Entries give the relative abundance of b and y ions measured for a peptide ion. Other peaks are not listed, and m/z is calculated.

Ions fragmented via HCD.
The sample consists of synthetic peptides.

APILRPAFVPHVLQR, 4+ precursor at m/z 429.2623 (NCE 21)
169.10 = 90 b2,
258.17 = 10 y4++,
276.19 = 20 b5++,
282.18 = 20 b3,
303.18 = 10 y2,
375.22 = 140 y6++,
388.56 = 10 y10+++,
400.57 = 40 b11+++,
416.26 = 100 y3,
433.60 = 20 b12+++,
440.59 = 30 y11+++,
478.29 = 340 y12+++,
483.30 = 10 b9++,
515.33 = 100 y4,
515.98 = 999 y13+++,
548.33 = 659 y14+++,
582.34 = 30 y10++,
600.36 = 10 b11++,
652.39 = 20 y5,
749.44 = 50 y6

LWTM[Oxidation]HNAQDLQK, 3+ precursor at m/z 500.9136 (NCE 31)
147.11 = 410 y1,
275.17 = 190 y2,
300.17 = 280 b2,
388.26 = 290 y3,
401.22 = 20 b3,
477.24 = 639 y8++,
503.28 = 190 y4,
550.76 = 260 y9++,
557.24 = 40 b9++,
601.29 = 999 y10++,
613.78 = 20 b10++,
631.34 = 220 y5,
677.81 = 30 b11++,
685.31 = 150 b5,
694.32 = 629 y11++,
702.38 = 280 y6,
816.42 = 410 y7,
953.48 = 400 y8,
1100.52 = 40 y9,
1113.48 = 70 b9

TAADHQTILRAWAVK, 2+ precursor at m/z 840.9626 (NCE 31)
147.11 = 227 y1,
173.09 = 136 b2,
246.18 = 182 y2,
317.22 = 182 y3,
496.22 = 272 b5,
503.30 = 91 y4,
554.30 = 45 b10++,
574.33 = 91 y5,
589.82 = 182 b11++,
624.27 = 227 b6,
661.89 = 863 y11++,
682.86 = 318 b12++,
718.38 = 999 b13++,
719.40 = 182 y12++,
725.32 = 136 b7,
730.44 = 136 y6,
754.92 = 272 y13++,
767.91 = 772 b14++,
838.41 = 45 b8,
843.52 = 182 y7,
951.49 = 45 b9,
956.60 = 136 y8,
1057.65 = 454 y9,
1107.59 = 91 b10,
1178.63 = 91 b11,
1185.71 = 409 y10,
1322.77 = 91 y11,
1435.74 = 136 b13,
1437.80 = 45 y12,
1534.81 = 91 b14

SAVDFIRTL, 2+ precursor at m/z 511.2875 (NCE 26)
132.10 = 10 y1,
159.08 = 350 b2,
233.15 = 40 y2,
258.14 = 140 b3,
325.21 = 30 y5++,
373.17 = 80 b4,
389.25 = 150 y3,
432.25 = 110 y7++,
502.33 = 210 y4,
520.24 = 30 b5,
633.32 = 20 b6,
649.40 = 430 y5,
764.43 = 999 y6,
789.43 = 40 b7,
863.50 = 430 y7,
890.47 = 20 b8,
934.54 = 20 y8

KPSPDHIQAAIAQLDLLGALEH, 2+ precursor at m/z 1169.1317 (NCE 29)
156.08 = 999 y1,
285.12 = 172 y2,
398.20 = 138 y3,
525.27 = 207 b5,
526.26 = 310 y5,
639.35 = 103 y6,
662.33 = 69 b6,
752.43 = 172 y7,
775.41 = 103 b7,
793.42 = 276 b15++,
849.96 = 207 b16++,
906.50 = 172 b17++,
935.02 = 241 b18++,
970.53 = 310 b19++,
1013.04 = 103 y19++,
1027.08 = 172 b20++,
1045.54 = 103 b10,
1056.56 = 207 y20++,
1091.60 = 413 b21++,
1105.08 = 172 y21++,
1158.63 = 103 b11

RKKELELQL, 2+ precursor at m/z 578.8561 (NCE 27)
132.10 = 20 y1,
260.16 = 110 y2,
285.20 = 20 b2,
328.22 = 10 b5++,
373.24 = 30 y3,
392.74 = 60 b6++,
413.30 = 30 b3,
449.28 = 210 b7++,
513.31 = 999 b8++,
542.34 = 40 b4,
655.42 = 60 b5,
784.47 = 230 b6,
897.55 = 320 b7,
1025.61 = 20 b8

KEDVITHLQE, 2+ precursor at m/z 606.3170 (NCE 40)
148.06 = 316 y1,
258.14 = 684 b2,
276.12 = 736 y2,
373.17 = 789 b3,
389.20 = 368 y3,
412.22 = 999 b7++,
420.23 = 158 y7++,
468.76 = 158 b8++,
472.24 = 368 b4,
526.26 = 999 y4,
532.79 = 105 b9++,
585.32 = 421 b5,
627.31 = 526 y5,
686.37 = 947 b6,
740.39 = 263 y6,
823.43 = 894 b7,
839.46 = 105 y7,
936.51 = 316 b8,
954.49 = 210 y8,
1083.53 = 158 y9

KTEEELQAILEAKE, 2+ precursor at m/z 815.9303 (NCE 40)
148.06 = 166 y1,
230.15 = 166 b2,
276.16 = 999 y2,
347.19 = 555 y3,
359.19 = 111 b3,
429.71 = 111 b7++,
465.23 = 111 b8++,
476.24 = 166 y4,
488.24 = 111 b4,
589.32 = 166 y5,
617.28 = 277 b5,
730.36 = 333 b6,
773.44 = 55 y7,
858.42 = 277 b7,
929.46 = 555 b8,
1014.58 = 55 y9,
1042.54 = 277 b9

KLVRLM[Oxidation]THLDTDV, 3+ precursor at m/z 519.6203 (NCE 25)
118.09 = 356 y1,
233.11 = 271 y2,
334.16 = 85 y3,
449.19 = 34 y4,
498.29 = 254 b8++,
554.84 = 152 b9++,
612.35 = 339 b10++,
658.34 = 102 y11++,
662.87 = 254 b11++,
714.88 = 220 y12++,
720.39 = 999 b12++

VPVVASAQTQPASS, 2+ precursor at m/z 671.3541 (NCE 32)
106.05 = 50 y1,
193.08 = 250 y2,
197.13 = 160 b2,
264.12 = 60 y3,
296.20 = 250 b3,
361.17 = 999 y4,
395.27 = 130 b4,
466.30 = 180 b5,
489.23 = 30 y5,
553.33 = 70 b6,
624.37 = 110 b7,
752.43 = 250 b8,
853.48 = 70 b9,
981.54 = 210 b10

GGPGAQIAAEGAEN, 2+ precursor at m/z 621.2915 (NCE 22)
133.06 = 999 y1,
212.10 = 20 b3,
262.10 = 350 y2,
269.12 = 40 b4,
333.14 = 60 y3,
340.16 = 210 b5,
390.16 = 300 y4,
468.22 = 210 b6,
519.20 = 350 y5,
581.30 = 559 b7,
590.24 = 440 y6,
652.34 = 400 b8,
661.28 = 529 y7,
723.38 = 290 b9,
774.36 = 150 y8,
852.42 = 300 b10,
902.42 = 90 y9,
909.44 = 150 b11,
973.46 = 20 y10,
980.48 = 340 b12,
1109.52 = 619 b13

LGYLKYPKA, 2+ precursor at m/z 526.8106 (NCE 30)
171.11 = 370 b2,
218.15 = 230 y2,
303.68 = 40 y5++,
315.20 = 719 y3,
334.18 = 859 b3,
360.23 = 100 y6++,
418.24 = 50 b7++,
441.76 = 699 y7++,
447.26 = 100 b4,
470.27 = 999 y8++,
478.27 = 470 y4,
482.29 = 180 b8++,
575.36 = 80 b5,
606.36 = 679 y5,
719.45 = 689 y6,
738.42 = 310 b6,
835.47 = 160 b7,
882.51 = 320 y7,
939.53 = 589 y8

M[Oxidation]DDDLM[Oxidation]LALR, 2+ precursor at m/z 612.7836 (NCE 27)
175.12 = 450 y1,
263.07 = 689 b2,
288.20 = 589 y2,
310.18 = 20 y5++,
359.24 = 919 y3,
366.73 = 60 y6++,
378.10 = 340 b3,
424.24 = 20 y7++,
472.32 = 909 y4,
493.12 = 450 b4,
539.27 = 30 y9++,
606.21 = 220 b5,
619.36 = 999 y5,
732.44 = 549 y6,
753.24 = 190 b6,
847.47 = 669 y7,
866.33 = 90 b7,
937.36 = 90 b8,
962.50 = 849 y8,
1050.45 = 70 b9,
1077.52 = 450 y9